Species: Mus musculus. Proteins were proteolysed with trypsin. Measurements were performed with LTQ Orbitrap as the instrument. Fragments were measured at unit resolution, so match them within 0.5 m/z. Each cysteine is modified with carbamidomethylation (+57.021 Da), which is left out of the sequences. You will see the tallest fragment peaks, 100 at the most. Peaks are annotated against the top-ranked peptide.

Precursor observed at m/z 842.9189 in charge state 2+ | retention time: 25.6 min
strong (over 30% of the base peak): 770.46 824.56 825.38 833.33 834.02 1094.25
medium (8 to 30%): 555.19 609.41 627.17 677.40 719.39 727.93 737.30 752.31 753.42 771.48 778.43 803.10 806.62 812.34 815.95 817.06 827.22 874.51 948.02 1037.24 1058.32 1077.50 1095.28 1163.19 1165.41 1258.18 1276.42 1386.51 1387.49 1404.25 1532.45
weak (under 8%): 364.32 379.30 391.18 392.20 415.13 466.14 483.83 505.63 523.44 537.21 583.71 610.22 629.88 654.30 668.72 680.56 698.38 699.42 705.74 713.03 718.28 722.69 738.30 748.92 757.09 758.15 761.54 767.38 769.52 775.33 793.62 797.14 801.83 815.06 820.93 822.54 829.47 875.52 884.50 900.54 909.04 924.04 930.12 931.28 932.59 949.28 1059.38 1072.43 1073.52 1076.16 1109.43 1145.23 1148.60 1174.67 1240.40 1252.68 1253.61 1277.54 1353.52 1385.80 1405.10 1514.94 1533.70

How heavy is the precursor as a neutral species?
M = (m/z − 1.00728) × 2 = 1683.823 Da.

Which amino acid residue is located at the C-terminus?
The residue is lysine (K).

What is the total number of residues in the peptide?
Length: 15 residues.

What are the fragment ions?
y6 at 737.30 | y8 +YH at 1037.24 | y9 +G at 1094.25 | y10 +A at 1165.41 | y12 +TS at 1353.52 | y12(2+) at 677.40 | y13(2+) +T at 727.93 | y14(2+) +T at 778.43 | b9 at 948.02 | b10 +Q at 1076.16 | b11 +S at 1163.19 | b12 +I at 1276.42 | b13 +Q at 1404.25 | b14 +Q at 1532.45 | b9-18 at 930.12 | b10-18 at 1058.32 | b11-18 at 1145.23 | b13-18 at 1386.51 | b13-17 at 1387.49 | precursor-18(2+) at 834.02 | y6 13C at 738.30 | b9-18 13C at 931.28 | b10-18 13C at 1059.38 | y9 13C at 1095.28 | b12 13C at 1277.54 | b13 13C at 1405.10

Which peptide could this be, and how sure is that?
{"ETTTSAGYHQSIQQK[Label:13C(6)]": 0.99}